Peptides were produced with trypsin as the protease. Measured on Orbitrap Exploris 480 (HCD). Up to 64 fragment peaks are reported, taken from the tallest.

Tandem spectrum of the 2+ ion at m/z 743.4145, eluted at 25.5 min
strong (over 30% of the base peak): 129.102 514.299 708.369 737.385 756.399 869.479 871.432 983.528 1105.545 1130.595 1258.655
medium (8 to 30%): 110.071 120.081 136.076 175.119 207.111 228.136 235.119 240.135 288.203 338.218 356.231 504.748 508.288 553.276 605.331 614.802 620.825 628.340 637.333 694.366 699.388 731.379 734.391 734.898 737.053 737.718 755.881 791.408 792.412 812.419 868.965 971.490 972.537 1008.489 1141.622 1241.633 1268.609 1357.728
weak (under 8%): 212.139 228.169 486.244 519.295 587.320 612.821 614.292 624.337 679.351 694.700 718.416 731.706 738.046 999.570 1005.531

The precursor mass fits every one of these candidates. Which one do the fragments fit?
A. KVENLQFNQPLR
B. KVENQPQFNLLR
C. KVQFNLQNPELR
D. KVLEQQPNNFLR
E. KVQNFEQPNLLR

C fits best.

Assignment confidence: almost certain, 99%
What each peak is:
mz,ion
120.08,imm(F)
175.12,y1
228.17,b2
288.20,y2
338.22,b3-H2O
356.23,b3
514.30,y4
620.83,y10-H2O^2+
628.34,y5
734.90,p-NH3^2+
756.40,y6
869.48,y7
972.54,b8
983.53,y8
1130.60,y9
1241.63,y10-NH3
1258.66,y10
1357.73,y11